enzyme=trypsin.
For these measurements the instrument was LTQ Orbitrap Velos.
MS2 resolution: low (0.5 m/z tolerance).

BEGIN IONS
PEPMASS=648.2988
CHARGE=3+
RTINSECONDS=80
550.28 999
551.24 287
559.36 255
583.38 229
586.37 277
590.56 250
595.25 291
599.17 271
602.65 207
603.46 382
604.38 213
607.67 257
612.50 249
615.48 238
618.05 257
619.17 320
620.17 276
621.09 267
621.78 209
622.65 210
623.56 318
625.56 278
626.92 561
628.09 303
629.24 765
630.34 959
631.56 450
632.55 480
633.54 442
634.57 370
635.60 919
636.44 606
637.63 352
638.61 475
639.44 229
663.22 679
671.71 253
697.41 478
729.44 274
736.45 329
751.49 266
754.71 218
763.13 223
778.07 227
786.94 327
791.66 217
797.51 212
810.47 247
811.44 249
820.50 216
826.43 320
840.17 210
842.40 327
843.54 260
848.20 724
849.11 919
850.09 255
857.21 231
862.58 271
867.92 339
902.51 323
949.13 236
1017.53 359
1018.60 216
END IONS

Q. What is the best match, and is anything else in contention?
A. EQLTEQLDC[Carbamidomethyl]YLDLM[Oxidation]R
Confidence: 99%

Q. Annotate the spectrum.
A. 550.28 (y4) | 663.22 (y5) | 697.41 (b11++) | 736.45 (y11++) | 786.94 (y12++) | 842.40 (b7) | 826.43 (y6) | 729.44 (b6) | 559.36 (b9++) | 671.71 (y10++) | 811.44 (b13++)